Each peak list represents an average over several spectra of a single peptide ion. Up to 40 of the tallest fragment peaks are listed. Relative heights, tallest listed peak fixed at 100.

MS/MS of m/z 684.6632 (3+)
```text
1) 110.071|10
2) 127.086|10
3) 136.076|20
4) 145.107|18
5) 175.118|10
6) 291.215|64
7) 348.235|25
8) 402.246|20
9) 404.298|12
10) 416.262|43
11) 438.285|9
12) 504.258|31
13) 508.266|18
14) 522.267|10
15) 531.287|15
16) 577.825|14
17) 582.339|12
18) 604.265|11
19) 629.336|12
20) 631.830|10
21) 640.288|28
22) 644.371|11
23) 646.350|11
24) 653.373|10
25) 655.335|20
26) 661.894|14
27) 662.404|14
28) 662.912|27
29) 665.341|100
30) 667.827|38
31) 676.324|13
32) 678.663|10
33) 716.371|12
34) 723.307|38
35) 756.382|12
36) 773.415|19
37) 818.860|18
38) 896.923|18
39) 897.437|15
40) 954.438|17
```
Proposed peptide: (itraq4)-DFNSDVGREDEIDQIR
Estimated probability: 90%
Peak identities:
  145.107 whole tag
  175.118 y1
  416.262 y3
  531.287 y4
  640.288 b10(2+)
  644.371 y5
  665.341 y11(2+)
  678.663 p-H2O(3+)
  723.307 b5
  756.382 y6-NH3
  773.415 y6
  818.860 b13(2+)
  896.923 y15(2+)
  897.437 y15(2+)+i

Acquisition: Taxonomy: Plasmodium falciparum. Ions fragmented via HCD.